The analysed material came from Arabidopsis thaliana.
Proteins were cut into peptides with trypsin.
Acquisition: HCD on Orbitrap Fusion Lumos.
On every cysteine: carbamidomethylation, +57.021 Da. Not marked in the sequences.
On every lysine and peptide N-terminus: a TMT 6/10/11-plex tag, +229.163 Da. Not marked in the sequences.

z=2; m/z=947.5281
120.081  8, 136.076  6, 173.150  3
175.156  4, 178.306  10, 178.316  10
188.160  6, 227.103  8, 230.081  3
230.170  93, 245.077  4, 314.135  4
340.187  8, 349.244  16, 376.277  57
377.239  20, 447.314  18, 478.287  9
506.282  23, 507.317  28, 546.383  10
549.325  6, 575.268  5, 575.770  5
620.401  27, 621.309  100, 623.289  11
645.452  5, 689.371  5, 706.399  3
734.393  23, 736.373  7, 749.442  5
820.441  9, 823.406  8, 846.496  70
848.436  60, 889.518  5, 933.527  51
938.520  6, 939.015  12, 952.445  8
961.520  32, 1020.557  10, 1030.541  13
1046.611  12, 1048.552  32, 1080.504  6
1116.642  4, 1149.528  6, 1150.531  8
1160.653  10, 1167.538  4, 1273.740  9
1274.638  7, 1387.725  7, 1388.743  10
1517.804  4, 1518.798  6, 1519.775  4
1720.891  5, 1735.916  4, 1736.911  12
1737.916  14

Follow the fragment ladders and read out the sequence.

From precursor m/z 947.5281 and charge 2+, the neutral mass comes to 1893.042 Da.

The y series is read from the C-terminus and starts from water plus a proton (19.018):
y1 376.277: +357.259 = K(+229.16)
y2 507.317: +131.040 = M
y3 620.401: +113.084 = L/I
y4 749.442: +129.041 = E
y5 846.496: +97.054 = P
y6 933.527: +87.031 = S
y7 1046.611: +113.084 = L/I
y8 1160.653: +114.042 = N
y9 1273.740: +113.087 = L/I
y11 1517.804: +244.064 = a gap consistent with D + E
Gap from the last y ion to MH+: 376.24 = F with the terminal +229.16

From a start of one proton (1.007), the b ions read from the N-terminal end:
b1 377.239: +376.232 = F with the terminal +229.16
b2 506.282: +129.043 = E
b3 621.309: +115.027 = D
b4 734.393: +113.084 = L/I
b5 848.436: +114.043 = N
b6 961.520: +113.084 = L/I
b7 1048.552: +87.032 = S
b9 1274.638: +226.086 = a gap consistent with E + P
b10 1387.725: +113.087 = L/I
Remaining mass between the last b ion and MH+ - H2O: 488.31 = a gap consistent with K(+229.16) + M

Sequence matched: FEDLNLSPELMK (theoretical mass 1893.032 Da). Note that the steps do not separate L from I.

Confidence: confident
Peak assignments: 120.08 [imm F] | 227.10 [int PE] | 230.17 [intact tag] | 245.08 [int ED] | 314.14 [int SPE] | 340.19 [int PEL] | 349.24 [a1] | 376.28 [y1] | 377.24 [b1] | 478.29 [a2] | 506.28 [b2] | 507.32 [y2] | 620.40 [y3] | 621.31 [b3] | 706.40 [a4] | 734.39 [b4] | 749.44 [y4] | 820.44 [a5] | 846.50 [y5] | 848.44 [b5] | 933.53 [y6] | 938.52 [prec-H2O++] | 939.02 [prec-NH3++] | 961.52 [b6] | 1020.56 [a7] | 1030.54 [b7-H2O] | 1046.61 [y7] | 1048.55 [b7] | 1160.65 [y8] | 1273.74 [y9] | 1274.64 [b9] | 1387.73 [b10] | 1517.80 [y11] | 1518.80 [y11 M+1]
Likely interfering peptide: YDDLSEQSFYM(+15.99)VGGIDEVVAK (3+, m/z 947.14): 447.31 [y2] | 546.38 [y3] | 623.29 [b3] | 645.45 [y4] | 736.37 [b4] | 823.41 [b5] | 889.52 [y6] | 952.45 [b6] | 1080.50 [b7] | 1116.64 [y9] | 1167.54 [b8]